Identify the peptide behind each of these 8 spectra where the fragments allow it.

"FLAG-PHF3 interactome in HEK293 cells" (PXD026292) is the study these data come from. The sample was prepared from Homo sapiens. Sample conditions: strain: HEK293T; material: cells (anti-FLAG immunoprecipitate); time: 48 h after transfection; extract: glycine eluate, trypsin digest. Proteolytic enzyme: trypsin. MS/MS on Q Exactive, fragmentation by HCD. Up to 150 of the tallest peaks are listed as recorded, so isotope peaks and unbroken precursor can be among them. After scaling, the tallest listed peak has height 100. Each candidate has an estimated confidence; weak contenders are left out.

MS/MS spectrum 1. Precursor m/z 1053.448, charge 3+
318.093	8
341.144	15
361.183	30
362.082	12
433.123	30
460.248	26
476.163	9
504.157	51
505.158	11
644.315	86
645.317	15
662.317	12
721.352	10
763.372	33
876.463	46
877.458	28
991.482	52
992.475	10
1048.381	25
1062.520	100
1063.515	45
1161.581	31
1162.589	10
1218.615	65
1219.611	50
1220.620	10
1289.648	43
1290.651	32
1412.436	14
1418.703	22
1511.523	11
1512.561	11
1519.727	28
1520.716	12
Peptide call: DPC[Methylthio]AAPNEGFC[Methylthio]SAGVQTEAGVADLTW[Oxidation]VGER (prob. 90%)
PTMs: methylthio (MMTS) blocking on C3, methylthio (MMTS) blocking on C11 and oxidation on W26 | Source protein: Methylosome protein WDR77 (WDR77, Q9BQA1) | Residues: 63-92 | Precursor neutral mass: 3157.322 Da
Matched peaks:
int. PC[Methylthio]A 318.093
int. PNE 341.144
y3 361.183
b3 362.082
b4 433.123
y4 460.248
a5 476.163
b5 504.157
b5 M+1 505.158
y5-H2O 644.315
y5-H2O M+1 645.317
y5 662.317
y6 763.372
y7 876.463
y8 991.482
b10 1048.381
y9 1062.520
y9 M+1 1063.515
y10 1161.581
y10 M+1 1162.589
y11 1218.615
y11 M+1 1219.611
y11 M+2 1220.620
y12 1289.648
y12 M+1 1290.651
y13 1418.703
b15 1511.523
y14 1519.727

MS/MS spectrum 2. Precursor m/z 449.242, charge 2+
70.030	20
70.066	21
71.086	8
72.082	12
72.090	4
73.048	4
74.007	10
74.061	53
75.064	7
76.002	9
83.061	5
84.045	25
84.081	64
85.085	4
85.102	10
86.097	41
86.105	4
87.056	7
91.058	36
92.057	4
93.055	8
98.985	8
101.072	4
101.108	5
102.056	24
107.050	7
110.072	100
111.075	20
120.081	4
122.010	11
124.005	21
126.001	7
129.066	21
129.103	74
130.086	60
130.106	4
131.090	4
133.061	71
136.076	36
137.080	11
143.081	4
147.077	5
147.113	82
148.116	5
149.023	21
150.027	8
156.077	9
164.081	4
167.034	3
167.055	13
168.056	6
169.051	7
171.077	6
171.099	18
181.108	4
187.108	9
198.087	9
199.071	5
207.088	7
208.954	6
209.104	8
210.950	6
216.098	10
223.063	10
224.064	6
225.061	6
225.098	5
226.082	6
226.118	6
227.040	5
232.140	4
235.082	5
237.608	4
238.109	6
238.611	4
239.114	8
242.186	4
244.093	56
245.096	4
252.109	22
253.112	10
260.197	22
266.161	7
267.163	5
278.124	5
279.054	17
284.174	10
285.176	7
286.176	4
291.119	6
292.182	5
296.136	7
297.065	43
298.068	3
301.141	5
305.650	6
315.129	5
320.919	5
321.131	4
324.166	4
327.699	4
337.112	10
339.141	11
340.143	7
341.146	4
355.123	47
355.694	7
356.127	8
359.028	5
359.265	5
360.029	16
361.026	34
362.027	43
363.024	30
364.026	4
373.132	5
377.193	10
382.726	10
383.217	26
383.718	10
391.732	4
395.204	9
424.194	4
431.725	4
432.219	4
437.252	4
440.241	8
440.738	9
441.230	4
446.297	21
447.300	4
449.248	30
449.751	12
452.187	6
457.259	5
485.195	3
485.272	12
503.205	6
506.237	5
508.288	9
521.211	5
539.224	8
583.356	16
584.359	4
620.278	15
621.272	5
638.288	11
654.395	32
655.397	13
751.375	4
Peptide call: N[Deamidated]QAHSVLK (prob. 70%) or NQ[Deamidated]AHSVLK (prob. 30%)
Source protein: PHD finger protein 3 (PHF3, Q92576) | Residues: 570-577 | Precursor neutral mass: 896.469 Da
Matched peaks (top candidate):
immonium V 72.082
immonium Q-NH3 84.045
immonium K-NH3 84.081
immonium K-NH3 M+1 85.085
immonium L/I 86.097
immonium Q 101.072
immonium K 101.108
immonium H 110.072
immonium H M+1 111.075
y1-H2O 129.103
y1-NH3 130.086
y1-H2O M+1 130.106
y1-NH3 M+1 131.090
y1 147.113
y1 M+1 148.116
a2 216.098
b2-H2O 226.082
y2-H2O 242.186
b2 244.093
b2 M+1 245.096
y2 260.197
int. AHS-H2O 278.124
y5²⁺ 292.182
int. AHS 296.136
b3 315.129
int. HSV 324.166
y6²⁺ 327.699
y3 359.265
y7-H2O²⁺ 382.726
y7-NH3²⁺ 383.217
y7-NH3²⁺ M+1 383.718
y7²⁺ 391.732
int. AHSV 395.204
a4 424.194
int. HSVL 437.252
p-H2O²⁺ 440.241
y4 446.297
y4 M+1 447.300
b4 452.187
b5-H2O 521.211
b5 539.224
y5 583.356
y5 M+1 584.359
b6-H2O 620.278
b6 638.288
y6 654.395
y6 M+1 655.397
b7 751.375

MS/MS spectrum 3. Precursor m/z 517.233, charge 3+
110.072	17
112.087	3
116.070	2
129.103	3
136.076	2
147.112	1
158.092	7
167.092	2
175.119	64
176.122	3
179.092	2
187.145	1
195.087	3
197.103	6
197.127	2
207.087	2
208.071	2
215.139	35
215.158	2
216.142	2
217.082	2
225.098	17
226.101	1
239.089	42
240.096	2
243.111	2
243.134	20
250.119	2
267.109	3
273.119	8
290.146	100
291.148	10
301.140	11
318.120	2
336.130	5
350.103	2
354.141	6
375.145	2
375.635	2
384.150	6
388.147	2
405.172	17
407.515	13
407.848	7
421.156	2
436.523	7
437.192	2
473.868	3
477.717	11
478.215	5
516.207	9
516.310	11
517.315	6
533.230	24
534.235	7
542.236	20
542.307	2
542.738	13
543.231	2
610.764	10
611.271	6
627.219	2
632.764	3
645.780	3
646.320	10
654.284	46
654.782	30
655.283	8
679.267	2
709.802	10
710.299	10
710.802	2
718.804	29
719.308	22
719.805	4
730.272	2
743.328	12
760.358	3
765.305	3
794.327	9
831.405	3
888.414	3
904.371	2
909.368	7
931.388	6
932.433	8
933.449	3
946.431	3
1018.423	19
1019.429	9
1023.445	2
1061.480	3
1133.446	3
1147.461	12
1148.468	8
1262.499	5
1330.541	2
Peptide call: IESHETANLQDDR and a sodium ion in place of a proton (+21.982 Da), position not fixed by the fragments (prob. 90%)
Source protein: PHD finger protein 3 (PHF3, Q92576) | Residues: 459-471 | Precursor neutral mass: 1548.677 Da
Matched peaks:
immonium H 110.072
immonium R-NH3 112.087
y1-NH3 158.092
y1 175.119
y1 M+1 176.122
int. SH-CO 197.103
int. SH-H2O 207.087
a2 215.139
a2 M+1 216.142
int. ES 217.082
int. SH 225.098
int. SH M+1 226.101
b2 243.134
y2-NH3 273.119
y2 290.146
y2 M+1 291.148
int. ESH-H2O 336.130
int. ESH 354.141
y3-NH3 388.147
y3 405.172
y10³⁺ 407.515
y10³⁺ M+1 407.848
y11³⁺ 436.523
y4 533.230
y4 M+1 534.235
y9²⁺ 542.236
y9²⁺ M+1 542.738
y10²⁺ 610.764
y10²⁺ M+1 611.271
y5 646.320
y11²⁺ 654.284
y11²⁺ M+1 654.782
y11²⁺ M+2 655.283
y12-H2O²⁺ 709.802
y12-NH3²⁺ 710.299
y12-NH3²⁺ M+1 710.802
y12²⁺ 718.804
y12²⁺ M+1 719.308
y12²⁺ M+2 719.805
y6-NH3 743.328
y6 760.358
y7 831.405
b8 904.371
y8 932.433

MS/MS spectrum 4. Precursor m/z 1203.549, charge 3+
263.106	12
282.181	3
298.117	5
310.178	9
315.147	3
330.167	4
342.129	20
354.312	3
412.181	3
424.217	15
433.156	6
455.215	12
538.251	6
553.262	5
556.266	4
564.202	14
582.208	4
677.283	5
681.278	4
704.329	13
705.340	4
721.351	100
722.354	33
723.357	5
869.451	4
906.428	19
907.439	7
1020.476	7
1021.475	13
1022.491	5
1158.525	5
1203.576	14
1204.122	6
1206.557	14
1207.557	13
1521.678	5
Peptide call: VSLTC[Methylthio]MITDFFPEDITVEWQWNGQPAENYK picked at isotope +1 (prob. 85%)
PTMs: methylthio (MMTS) blocking on C5 | Precursor neutral mass: 3607.625 Da (M+1 peak)
Matched peaks:
b3-H2O 282.181
y2 310.178
int. WQ 315.147
int. ITD 330.167
int. PED 342.129
int. PAEN 412.181
y3 424.217
int. PEDI 455.215
y4 553.262
int. PEDIT 556.266
b6 681.278
y6-NH3 704.329
y6 721.351
y6 M+1 722.354
y6 M+2 723.357
y8 906.428
y8 M+1 907.439
y9 1020.476
y9 M+1 1021.475
y10 1206.557
y10 M+1 1207.557

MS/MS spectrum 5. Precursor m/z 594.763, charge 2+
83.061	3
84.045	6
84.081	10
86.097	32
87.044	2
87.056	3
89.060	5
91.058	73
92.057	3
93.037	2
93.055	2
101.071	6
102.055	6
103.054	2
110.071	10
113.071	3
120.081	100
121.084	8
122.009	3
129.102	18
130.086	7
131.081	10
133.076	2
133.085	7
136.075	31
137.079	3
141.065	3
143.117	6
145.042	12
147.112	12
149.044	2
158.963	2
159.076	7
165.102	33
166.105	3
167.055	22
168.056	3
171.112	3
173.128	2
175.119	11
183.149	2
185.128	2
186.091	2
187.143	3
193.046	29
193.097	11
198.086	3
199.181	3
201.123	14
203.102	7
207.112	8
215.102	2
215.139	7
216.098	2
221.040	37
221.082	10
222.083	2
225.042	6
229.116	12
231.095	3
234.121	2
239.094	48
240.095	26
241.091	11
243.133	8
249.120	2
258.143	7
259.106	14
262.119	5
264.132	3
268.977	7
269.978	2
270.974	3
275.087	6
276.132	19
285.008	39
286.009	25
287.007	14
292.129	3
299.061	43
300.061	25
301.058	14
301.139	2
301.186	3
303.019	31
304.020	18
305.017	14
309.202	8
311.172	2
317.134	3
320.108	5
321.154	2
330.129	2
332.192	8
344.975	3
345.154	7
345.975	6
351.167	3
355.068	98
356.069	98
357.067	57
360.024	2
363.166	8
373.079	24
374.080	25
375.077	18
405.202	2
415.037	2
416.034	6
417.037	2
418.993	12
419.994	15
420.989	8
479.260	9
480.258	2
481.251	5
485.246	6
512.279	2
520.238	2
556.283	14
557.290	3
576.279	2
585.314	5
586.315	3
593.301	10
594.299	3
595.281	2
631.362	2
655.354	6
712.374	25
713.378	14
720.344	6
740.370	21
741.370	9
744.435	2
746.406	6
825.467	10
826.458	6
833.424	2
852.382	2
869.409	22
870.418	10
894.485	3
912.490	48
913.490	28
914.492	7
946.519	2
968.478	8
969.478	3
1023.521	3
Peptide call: C[Methylthio]AVEFNFGQK (prob. 85%)
PTMs: methylthio (MMTS) blocking on C1 | Source protein: Heterogeneous nuclear ribonucleoprotein U (HNRNPU, Q00839) | Residues: 453-462 | Precursor neutral mass: 1187.511 Da
Matched peaks:
immonium E-H2O 84.045
immonium K-NH3 84.081
immonium N 87.056
immonium Q 101.071
immonium E 102.055
immonium F 120.081
immonium F M+1 121.084
a1 122.009
y1-H2O 129.102
y1-NH3 130.086
y1 147.112
a2 193.046
b2 221.040
y2-NH3 258.143
b3 320.108
y3 332.192
y4 479.260
y5-NH3 576.279
y6 740.370
y6 M+1 741.370
y7-NH3 852.382
y7 869.409
y7 M+1 870.418
y8 968.478
y8 M+1 969.478

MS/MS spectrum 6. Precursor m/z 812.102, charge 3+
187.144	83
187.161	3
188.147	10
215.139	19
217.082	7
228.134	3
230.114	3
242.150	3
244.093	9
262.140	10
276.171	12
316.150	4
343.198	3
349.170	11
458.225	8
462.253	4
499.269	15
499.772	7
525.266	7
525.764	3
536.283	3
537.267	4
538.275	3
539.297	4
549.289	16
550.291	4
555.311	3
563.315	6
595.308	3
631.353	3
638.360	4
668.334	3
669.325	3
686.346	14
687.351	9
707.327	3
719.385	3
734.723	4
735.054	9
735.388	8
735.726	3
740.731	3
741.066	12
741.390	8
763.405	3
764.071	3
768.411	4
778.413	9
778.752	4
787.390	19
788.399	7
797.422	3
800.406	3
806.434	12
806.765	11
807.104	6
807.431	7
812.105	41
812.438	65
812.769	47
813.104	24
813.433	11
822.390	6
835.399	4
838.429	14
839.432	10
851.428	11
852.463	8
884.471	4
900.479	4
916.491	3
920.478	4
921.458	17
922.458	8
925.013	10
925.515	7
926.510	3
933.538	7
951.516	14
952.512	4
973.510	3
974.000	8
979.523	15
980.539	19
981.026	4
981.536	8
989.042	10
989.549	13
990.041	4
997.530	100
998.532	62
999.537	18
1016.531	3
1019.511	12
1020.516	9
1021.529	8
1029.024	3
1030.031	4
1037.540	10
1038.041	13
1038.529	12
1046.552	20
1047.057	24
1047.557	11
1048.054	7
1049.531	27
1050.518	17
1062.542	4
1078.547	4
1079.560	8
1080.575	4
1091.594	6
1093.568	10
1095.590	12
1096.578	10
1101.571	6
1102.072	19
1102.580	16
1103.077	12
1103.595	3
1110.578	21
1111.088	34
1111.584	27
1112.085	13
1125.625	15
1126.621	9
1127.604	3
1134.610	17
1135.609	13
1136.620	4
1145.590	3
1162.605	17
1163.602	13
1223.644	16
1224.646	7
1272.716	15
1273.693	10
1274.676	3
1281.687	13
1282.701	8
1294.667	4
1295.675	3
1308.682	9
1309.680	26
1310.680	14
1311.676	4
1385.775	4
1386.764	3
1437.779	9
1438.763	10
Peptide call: not identified
Precursor neutral mass: 2433.284 Da

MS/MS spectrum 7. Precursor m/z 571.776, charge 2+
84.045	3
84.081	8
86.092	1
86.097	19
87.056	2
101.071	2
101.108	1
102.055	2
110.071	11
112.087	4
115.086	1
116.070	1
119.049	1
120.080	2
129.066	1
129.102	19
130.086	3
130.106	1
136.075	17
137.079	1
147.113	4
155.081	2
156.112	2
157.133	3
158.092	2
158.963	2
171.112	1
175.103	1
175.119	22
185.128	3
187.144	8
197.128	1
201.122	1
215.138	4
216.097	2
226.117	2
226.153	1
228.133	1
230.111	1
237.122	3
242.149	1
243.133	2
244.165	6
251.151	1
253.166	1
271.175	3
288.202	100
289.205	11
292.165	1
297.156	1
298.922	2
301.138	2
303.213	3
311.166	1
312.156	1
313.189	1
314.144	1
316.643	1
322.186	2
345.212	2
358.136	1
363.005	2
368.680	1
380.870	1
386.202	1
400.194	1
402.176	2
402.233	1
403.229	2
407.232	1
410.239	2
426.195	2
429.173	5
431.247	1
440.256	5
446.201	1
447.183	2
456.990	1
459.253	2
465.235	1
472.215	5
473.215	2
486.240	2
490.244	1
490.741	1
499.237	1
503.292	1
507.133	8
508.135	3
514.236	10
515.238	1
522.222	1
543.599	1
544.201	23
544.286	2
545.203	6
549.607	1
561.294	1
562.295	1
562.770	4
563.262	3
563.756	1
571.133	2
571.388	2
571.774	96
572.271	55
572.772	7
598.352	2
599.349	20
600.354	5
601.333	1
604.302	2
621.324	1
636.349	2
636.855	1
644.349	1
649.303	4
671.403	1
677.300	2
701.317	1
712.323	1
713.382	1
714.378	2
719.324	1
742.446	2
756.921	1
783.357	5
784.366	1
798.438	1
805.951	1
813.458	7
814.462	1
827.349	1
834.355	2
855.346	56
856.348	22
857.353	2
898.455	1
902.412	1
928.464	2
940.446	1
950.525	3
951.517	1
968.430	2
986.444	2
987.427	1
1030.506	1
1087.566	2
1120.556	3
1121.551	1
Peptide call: YKDDPVDLR plus a sodium ion in place of a proton (+21.982 Da), site not determined (prob. 90%)
Source protein: Thyroid hormone receptor-associated protein 3 (THRAP3, Q9Y2W1) | Residues: 710-718 | Precursor neutral mass: 1141.537 Da
Matched peaks:
immonium K-NH3 84.081
immonium L/I 86.097
immonium K 101.108
immonium R-NH3 112.087
immonium Y 136.075
immonium Y M+1 137.079
y1-NH3 158.092
y1 175.119
int. PV 197.128
y2-NH3 271.175
y2 288.202
y2 M+1 289.205
b2 292.165
int. DPV 312.156
y3-NH3 386.202
y3 403.229
y7²⁺ 426.195
b3 429.173
y8²⁺ 490.244
y8²⁺ M+1 490.741
b4 544.201
b4 M+1 545.203
p-H2O²⁺ 562.770
p-NH3²⁺ 563.262
p²⁺ 571.774
p²⁺ M+1 572.271
p²⁺ M+2 572.772
y5 599.349
y5 M+1 600.354
y6 714.378
a7 827.349
y7-NH3 834.355
b7 855.346
b7 M+1 856.348
b7 M+2 857.353
b8 968.430

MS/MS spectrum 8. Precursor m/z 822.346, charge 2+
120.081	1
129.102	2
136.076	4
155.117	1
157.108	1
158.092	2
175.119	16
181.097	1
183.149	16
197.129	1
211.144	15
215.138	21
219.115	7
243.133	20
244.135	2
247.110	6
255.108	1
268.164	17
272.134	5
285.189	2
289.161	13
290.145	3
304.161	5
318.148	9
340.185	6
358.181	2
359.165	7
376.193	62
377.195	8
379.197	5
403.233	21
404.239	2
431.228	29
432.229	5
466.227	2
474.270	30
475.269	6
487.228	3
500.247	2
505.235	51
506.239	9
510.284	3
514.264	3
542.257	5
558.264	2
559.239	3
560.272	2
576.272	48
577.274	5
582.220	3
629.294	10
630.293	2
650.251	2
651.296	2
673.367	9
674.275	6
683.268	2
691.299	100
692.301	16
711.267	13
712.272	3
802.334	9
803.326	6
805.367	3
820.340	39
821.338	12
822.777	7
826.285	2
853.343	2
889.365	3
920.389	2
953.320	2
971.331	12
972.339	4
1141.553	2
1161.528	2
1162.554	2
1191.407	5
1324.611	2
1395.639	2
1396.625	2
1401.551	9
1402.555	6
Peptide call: IEPLGYC[Trioxidation]EDAESNR (prob. 90%)
PTMs: trioxidation on C7 | Source protein: PHD finger protein 3 (PHF3, Q92576) | Residues: 396-409 | Precursor neutral mass: 1642.677 Da
Matched peaks:
immonium Y 136.076
y1-H2O 157.108
y1-NH3 158.092
y1 175.119
int. PL-CO 183.149
int. PL 211.144
a2 215.138
b2 243.133
b2 M+1 244.135
int. PLG 268.164
y2-NH3 272.134
y2 289.161
b3 340.185
y3-H2O 358.181
y3-NH3 359.165
y3 376.193
y3 M+1 377.195
int. PLGY 431.228
int. PLGY M+1 432.229
y4-H2O 487.228
y4 505.235
y4 M+1 506.239
y5-H2O 558.264
y5 576.272
y5 M+1 577.274
int. PLGYC[Trioxidation] 582.220
y6-NH3 674.275
y6 691.299
y6 M+1 692.301
int. PLGYC[Trioxidation]E 711.267
int. PLGYC[Trioxidation]E M+1 712.272
y7-H2O 802.334
y7 820.340
y7 M+1 821.338
y8-H2O 953.320
y8 971.331
y8 M+1 972.339
y12 1401.551
y12 M+1 1402.555